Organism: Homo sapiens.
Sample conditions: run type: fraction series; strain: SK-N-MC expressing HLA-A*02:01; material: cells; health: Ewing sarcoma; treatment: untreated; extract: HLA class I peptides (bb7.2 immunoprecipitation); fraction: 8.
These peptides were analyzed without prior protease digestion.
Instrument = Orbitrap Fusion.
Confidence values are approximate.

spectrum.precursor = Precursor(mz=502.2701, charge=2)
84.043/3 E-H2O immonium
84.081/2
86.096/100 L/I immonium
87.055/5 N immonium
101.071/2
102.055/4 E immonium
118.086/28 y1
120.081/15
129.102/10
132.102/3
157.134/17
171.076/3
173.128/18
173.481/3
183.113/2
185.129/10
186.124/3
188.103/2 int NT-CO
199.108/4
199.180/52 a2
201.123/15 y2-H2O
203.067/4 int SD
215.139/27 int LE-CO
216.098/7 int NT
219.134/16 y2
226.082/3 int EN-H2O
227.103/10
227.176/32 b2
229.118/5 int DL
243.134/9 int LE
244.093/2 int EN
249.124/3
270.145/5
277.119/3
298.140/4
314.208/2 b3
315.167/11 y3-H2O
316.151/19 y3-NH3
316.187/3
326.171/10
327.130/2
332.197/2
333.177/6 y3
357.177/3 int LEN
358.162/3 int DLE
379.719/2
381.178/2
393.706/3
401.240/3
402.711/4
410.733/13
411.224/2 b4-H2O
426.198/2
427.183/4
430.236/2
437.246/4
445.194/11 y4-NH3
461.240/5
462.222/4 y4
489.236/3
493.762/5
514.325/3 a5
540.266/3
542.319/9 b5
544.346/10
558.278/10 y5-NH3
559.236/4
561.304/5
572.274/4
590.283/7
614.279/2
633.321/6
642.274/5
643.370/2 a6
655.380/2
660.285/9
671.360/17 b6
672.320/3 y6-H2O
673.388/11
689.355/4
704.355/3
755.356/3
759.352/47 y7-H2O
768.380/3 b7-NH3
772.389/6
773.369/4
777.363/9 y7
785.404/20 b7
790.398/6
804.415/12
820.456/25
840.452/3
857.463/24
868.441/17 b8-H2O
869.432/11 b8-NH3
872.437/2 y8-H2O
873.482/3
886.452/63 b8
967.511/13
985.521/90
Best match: IISDLENTV (prob. 99%)
Modifications: none
Backbone bonds with an ion: 6 of 8
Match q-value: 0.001
From protein: Cytospin-A (SPECC1L, Q69YQ0)
Position in protein: 710-718
Organism: Homo sapiens
Precursor neutral mass: 1002.526 Da
Order not shown by the fragments: D4-L5